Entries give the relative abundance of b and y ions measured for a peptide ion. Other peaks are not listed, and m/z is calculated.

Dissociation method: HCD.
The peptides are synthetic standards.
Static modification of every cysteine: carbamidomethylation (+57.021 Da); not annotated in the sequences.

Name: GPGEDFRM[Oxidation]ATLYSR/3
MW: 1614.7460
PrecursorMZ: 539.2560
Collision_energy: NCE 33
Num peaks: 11
155.081 53 b2
175.119 100 y1
212.103 23 b3
262.151 25 y2
341.146 16 b4
355.695 33 y6(2+)
425.214 43 y3
538.298 9 y4
596.277 30 b11(2+)
639.346 14 y5
710.383 94 y6

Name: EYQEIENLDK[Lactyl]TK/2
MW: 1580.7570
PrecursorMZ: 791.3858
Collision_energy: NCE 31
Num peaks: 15
147.113 23 y1
248.160 26 y2
293.113 10 b2
395.719 1 y6(2+)
421.172 41 b3
448.277 41 y3
460.240 1 y7(2+)
550.214 18 b4
563.304 49 y4
676.388 24 y5
790.430 60 y6
919.473 100 y7
1032.557 36 y8
1161.600 42 y9
1289.658 13 y10

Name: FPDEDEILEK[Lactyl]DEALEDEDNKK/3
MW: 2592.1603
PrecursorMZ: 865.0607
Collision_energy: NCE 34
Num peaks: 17
147.113 58 y1
360.155 21 b3
389.251 39 y3
504.278 23 y4
633.320 36 y5
733.268 59 b6
748.347 62 y6
846.352 82 b7
874.415 27 y14(2+)
877.390 85 y7
959.436 43 b8
990.474 76 y8
1061.511 100 y9
1088.478 50 b9
1190.554 43 y10
1305.580 83 y11
1505.697 37 y12

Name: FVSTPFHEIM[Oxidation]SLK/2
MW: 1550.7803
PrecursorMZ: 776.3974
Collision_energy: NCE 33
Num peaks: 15
147.113 87 y1
247.144 64 b2
260.197 17 y2
334.176 18 b3
347.229 16 y3
494.264 20 y4
559.289 48 y9(2+)
607.348 11 y5
736.391 21 y6
873.450 27 y7
945.446 100 b8
1020.518 16 y8
1058.531 10 b9
1117.571 86 y9
1305.651 26 y11

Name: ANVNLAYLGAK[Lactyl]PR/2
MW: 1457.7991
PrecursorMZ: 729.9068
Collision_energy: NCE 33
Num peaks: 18
175.119 18 y1
186.087 49 b2
272.172 19 y2
285.156 13 b3
357.219 1 y6(2+)
399.199 8 b4
472.288 12 y3
512.283 12 b5
543.325 11 y4
583.320 7 b6
600.346 62 y5
713.430 48 y6
746.383 7 b7
876.494 87 y7
947.531 100 y8
1060.615 29 y9
1174.658 40 y10
1273.726 5 y11

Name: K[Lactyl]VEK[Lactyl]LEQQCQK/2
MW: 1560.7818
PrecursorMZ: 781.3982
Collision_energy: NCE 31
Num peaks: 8
147.113 55 y1
275.171 17 y2
300.192 91 b2
429.234 100 b3
629.350 41 b4
631.806 2 y9(2+)
742.435 12 b5
871.477 12 b6

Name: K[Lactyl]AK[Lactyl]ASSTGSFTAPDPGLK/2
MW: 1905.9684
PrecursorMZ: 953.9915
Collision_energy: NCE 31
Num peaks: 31
147.113 4 y1
260.197 3 y2
272.160 26 b2
317.218 2 y3
414.271 100 y4
472.277 69 b3
529.298 2 y5
543.314 12 b4
555.277 1 b10(2+)
626.351 29 y6
630.346 4 b5
697.388 20 y7
717.378 2 b6
798.436 7 y8
818.415 1 y16(2+)
818.425 1 b7
875.447 1 b8
945.504 5 y9
962.479 2 b9
1032.536 5 y10
1089.557 13 y11
1109.547 1 b10
1190.605 7 y12
1210.595 1 b11
1277.637 13 y13
1364.669 13 y14
1378.685 1 b13
1435.706 9 y15
1590.765 1 b15
1635.822 1 y16
1706.859 1 y17

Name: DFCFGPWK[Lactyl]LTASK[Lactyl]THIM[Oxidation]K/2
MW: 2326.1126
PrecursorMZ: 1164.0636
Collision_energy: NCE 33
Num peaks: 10
263.103 29 b2
294.148 37 y2
407.232 18 y3
544.291 47 y4
645.339 37 y5
932.487 61 y7
1003.524 51 y8
1104.572 92 y9
1217.656 100 y10
1417.772 30 y11

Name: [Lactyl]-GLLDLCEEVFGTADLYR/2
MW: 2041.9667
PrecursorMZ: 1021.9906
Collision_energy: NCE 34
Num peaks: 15
175.119 58 y1
243.134 100 b2
338.182 19 y2
356.218 78 b3
451.266 59 y3
471.245 97 b4
566.293 21 y4
584.329 43 b5
637.330 20 y5
738.378 17 y6
795.400 72 y7
942.468 86 y8
1041.536 39 y9
1170.579 33 y10
1299.622 31 y11

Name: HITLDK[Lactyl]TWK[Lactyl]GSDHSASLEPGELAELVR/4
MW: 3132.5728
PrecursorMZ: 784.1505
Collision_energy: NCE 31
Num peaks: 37
175.119 45 y1
251.150 31 b2
274.187 7 y2
352.198 4 b3
387.271 11 y3
465.282 1 b4
492.280 100 y9(2+)
516.314 18 y4
556.801 17 y10(2+)
580.309 12 b5
587.351 41 y5
613.343 5 y11(2+)
634.338 2 b9(2+)
674.669 5 b17(3+)
700.435 32 y6
780.425 7 b6
785.392 56 y21(3+)
804.423 1 y15(2+)
829.478 10 y7
832.407 14 b13(2+)
875.923 1 b14(2+)
881.473 6 b7
886.499 35 y8
905.453 1 y17(2+)
911.442 4 b15(2+)
933.963 6 y18(2+)
954.958 10 b16(2+)
983.552 67 y9
1011.500 6 b17(2+)
1076.021 48 b18(2+)
1112.595 10 y10
1127.061 4 y20(2+)
1153.058 1 b20(2+)
1267.668 12 b9
1312.711 1 y12
1470.780 1 y14
1526.749 1 b12

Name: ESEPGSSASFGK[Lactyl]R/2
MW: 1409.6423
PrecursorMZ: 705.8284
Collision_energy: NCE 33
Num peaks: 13
175.119 25 y1
217.082 6 b2
432.257 19 y3
533.270 75 y10(2+)
579.325 14 y4
666.357 38 y5
674.263 6 b7
737.394 18 y6
824.426 37 y7
911.458 28 y8
968.480 49 y9
1065.532 100 y10
1194.575 4 y11

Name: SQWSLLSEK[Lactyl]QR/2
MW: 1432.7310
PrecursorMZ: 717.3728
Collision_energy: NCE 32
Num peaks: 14
175.119 27 y1
216.098 100 b2
303.178 7 y2
402.177 9 b3
489.209 8 b4
503.294 16 y3
609.828 3 y9(2+)
632.336 19 y4
719.368 90 y5
802.409 1 b7
832.452 75 y6
945.536 25 y7
1032.568 65 y8
1218.648 48 y9

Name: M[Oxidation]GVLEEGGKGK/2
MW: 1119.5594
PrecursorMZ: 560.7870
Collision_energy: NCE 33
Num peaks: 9
147.113 15 y1
204.134 3 y2
288.161 2 y6(2+)
304.133 31 b3
417.217 4 b4
446.272 18 y5
575.315 31 y6
704.357 100 y7
817.441 55 y8